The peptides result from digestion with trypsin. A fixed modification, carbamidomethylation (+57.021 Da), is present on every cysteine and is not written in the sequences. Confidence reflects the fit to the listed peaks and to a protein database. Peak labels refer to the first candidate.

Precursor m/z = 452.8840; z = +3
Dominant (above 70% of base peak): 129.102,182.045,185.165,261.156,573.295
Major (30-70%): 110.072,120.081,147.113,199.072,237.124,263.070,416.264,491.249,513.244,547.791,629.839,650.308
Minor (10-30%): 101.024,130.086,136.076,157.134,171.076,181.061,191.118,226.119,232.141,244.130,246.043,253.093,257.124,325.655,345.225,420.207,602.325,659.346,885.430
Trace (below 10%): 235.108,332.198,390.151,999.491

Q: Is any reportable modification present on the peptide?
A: Yes, the peptide has oxidation on M2.

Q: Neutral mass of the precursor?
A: 1355.630 Da, which is the difference m/z − 1.00728 multiplied by 3.

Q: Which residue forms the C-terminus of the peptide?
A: K, lysine.

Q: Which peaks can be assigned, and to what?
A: [(110.072, "imm(H)"), (120.081, "imm(F)"), (129.102, "y(1)-H2O"), (130.086, "y(1)-NH3"), (147.113, "y(1)"), (199.072, "b(2)-CH4SO"), (244.130, "y(2)-NH3"), (257.124, "y(4) 2+"), (261.156, "y(2)"), (263.070, "b(2)"), (325.655, "y(5) 2+"), (332.198, "int(LAF)"), (390.151, "int(HHD)"), (491.249, "y(8) 2+"), (513.244, "y(4)"), (547.791, "y(9) 2+"), (650.308, "y(5)")]

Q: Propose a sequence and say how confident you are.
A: DM[Oxidation]LAFIHHDNK [95%]

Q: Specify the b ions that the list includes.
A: b2.

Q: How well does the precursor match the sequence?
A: The error is +0.7 ppm, given a calculated m/z of 452.8837.

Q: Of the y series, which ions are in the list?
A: y1, y2, y4, y5, y8 and y9.

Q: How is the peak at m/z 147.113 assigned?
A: The peak at m/z 147.113 is the ion y(1), which here means the last residue (K), charge 1+.